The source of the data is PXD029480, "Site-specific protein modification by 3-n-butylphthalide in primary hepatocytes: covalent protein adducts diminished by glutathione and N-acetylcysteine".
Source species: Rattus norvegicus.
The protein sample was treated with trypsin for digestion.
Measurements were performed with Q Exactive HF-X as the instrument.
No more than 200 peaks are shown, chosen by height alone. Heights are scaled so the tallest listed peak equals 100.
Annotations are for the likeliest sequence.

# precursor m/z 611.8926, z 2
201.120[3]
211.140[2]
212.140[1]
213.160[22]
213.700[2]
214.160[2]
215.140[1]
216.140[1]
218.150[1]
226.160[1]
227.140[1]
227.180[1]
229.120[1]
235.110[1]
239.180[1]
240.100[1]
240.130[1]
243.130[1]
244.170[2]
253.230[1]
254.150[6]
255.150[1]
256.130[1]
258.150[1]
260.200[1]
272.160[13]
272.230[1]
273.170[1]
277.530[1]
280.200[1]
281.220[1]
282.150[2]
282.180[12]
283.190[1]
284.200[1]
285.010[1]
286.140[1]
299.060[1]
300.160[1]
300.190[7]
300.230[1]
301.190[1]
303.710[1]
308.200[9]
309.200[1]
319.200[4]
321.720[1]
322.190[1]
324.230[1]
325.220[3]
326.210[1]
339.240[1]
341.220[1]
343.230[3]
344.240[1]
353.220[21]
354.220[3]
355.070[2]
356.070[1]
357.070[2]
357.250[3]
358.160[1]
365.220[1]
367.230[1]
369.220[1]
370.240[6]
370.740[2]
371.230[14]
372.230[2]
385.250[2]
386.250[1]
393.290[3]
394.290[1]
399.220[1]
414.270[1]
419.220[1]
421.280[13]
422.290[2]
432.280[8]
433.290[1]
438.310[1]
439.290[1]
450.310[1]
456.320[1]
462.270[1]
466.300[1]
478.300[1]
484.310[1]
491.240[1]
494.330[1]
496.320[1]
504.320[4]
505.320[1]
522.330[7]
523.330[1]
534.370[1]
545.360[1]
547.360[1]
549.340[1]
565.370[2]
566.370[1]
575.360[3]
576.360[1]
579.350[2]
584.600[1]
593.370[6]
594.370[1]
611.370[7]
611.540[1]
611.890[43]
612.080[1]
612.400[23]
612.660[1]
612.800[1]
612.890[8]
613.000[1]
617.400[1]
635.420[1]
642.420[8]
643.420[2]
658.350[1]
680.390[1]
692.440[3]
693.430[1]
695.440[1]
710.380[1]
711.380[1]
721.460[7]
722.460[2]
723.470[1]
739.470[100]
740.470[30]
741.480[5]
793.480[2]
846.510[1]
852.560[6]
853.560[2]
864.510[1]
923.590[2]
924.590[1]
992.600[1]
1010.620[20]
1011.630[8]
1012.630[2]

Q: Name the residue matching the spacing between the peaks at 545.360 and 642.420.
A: Taking the difference yields 97.060, in agreement with proline (P), residue mass 97.053.

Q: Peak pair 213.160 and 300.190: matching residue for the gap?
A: For a gap of 87.030, the match is serine (S), with residue mass 87.032.

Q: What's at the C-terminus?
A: K, lysine.

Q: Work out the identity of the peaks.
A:
218.150 → y2
319.200 → y3
432.280 → y4
545.360 → y5
642.420 → y6
739.470 → y7
370.240 → y7^2
852.560 → y8
923.590 → y9
1010.620 → y10
213.160 → b2
300.190 → b3
371.230 → b4
484.310 → b5
201.120 → y2-17
414.270 → y4-18
721.460 → y7-18
992.600 → y10-18
282.180 → b3-18
353.220 → b4-18
466.300 → b5-18
456.320 → a5
611.890 → p^2
215.140 → internal-LT
254.150 → internal-ISA-18
272.160 → internal-ISA
324.230 → internal-PIL
421.280 → internal-IPPI
522.330 → internal-PPILT
301.190 → b3 iso1
354.220 → b4-18 iso1
370.740 → y7^2 iso1
372.230 → b4 iso1
523.330 → internal-PPILT iso1
643.420 → y6 iso1
722.460 → y7-18 iso1
723.470 → y7-18 iso2
740.470 → y7 iso1
741.480 → y7 iso2
853.560 → y8 iso1
924.590 → y9 iso1
1011.630 → y10 iso1
1012.630 → y10 iso2

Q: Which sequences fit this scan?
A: VISAIPPILTAK
Estimated probability: 99%